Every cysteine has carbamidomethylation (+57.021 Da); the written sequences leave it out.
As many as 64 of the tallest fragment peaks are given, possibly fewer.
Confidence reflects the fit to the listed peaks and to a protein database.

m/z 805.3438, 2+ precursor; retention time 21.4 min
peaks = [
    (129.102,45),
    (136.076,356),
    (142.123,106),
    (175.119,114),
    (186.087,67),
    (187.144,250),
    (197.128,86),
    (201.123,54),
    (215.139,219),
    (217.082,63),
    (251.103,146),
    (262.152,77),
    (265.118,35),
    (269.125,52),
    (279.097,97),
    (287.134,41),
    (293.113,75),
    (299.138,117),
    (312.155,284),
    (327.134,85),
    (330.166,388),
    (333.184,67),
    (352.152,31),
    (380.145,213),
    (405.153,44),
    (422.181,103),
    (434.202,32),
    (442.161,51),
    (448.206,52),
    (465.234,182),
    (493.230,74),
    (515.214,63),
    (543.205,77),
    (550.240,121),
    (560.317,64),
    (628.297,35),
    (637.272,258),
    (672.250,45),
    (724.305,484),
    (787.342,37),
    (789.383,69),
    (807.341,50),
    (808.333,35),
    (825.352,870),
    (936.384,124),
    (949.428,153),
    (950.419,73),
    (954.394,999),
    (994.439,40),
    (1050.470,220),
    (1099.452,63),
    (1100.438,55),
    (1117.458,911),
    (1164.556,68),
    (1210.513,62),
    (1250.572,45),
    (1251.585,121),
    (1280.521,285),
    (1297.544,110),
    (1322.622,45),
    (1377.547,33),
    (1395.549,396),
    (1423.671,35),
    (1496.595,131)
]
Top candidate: ITDYYETSSQCSR
Estimated confidence: 0.99
PTMs: only the fixed ones
Chemical formula: C66H100N18O27S
Theoretical neutral mass: 1608.6726 Da
Error: +0.3 ppm
Share of listed intensity explained: 81%
Matched peaks:
| m/z | ion |
|---|---|
| 954.394 | y8 |
| 1117.458 | y9 |
| 825.352 | y7 |
| 724.305 | y6 |
| 1395.549 | y11 |
| 330.166 | b3 |
| 136.076 | immonium Y |
| 1280.521 | y10 |
| 312.155 | b3-H2O |
| 637.272 | y5 |
| 187.144 | a2 |
| 215.139 | b2 |
| 380.145 | internal TDY |
| 465.234 | a4 |
| 251.103 | internal DY-CO |
| 1496.595 | y12 |
| 936.384 | y8-H2O |
| 550.240 | y4 |
| 299.138 | internal YY-CO |
| 175.119 | y1 |
| 422.181 | y3 |
| 279.097 | internal DY |
| 197.128 | b2-H2O |
| 327.134 | internal YY |
| 543.205 | internal TDYY |
| 262.152 | y2 |
| 293.113 | internal YE |
| 493.230 | b4 |
| 217.082 | internal TD |
| 1099.452 | y9-H2O |
| 1100.438 | y9-NH3 |
| 442.161 | internal DYY |
| 807.341 | y7-H2O |
| 405.153 | y3-NH3 |
| 265.118 | internal YE-CO |
| 1377.547 | y11-H2O |

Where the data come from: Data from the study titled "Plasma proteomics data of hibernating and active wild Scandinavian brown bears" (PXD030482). organism=Ursus arctos arctos. Plasma proteomics of wild subadult Scandinavian brown bears sampled during hibernation (winter) and in the active state (summer). Paired winter and summer samples from the same bears allow identification of proteins linked to hibernation physiology. Recorded for this sample: material: blood plasma (EDTA); extract: 50K MWCO filter permeate. Digested with trypsin. Mass spectrometer: Q Exactive HF. Fragmentation method: HCD.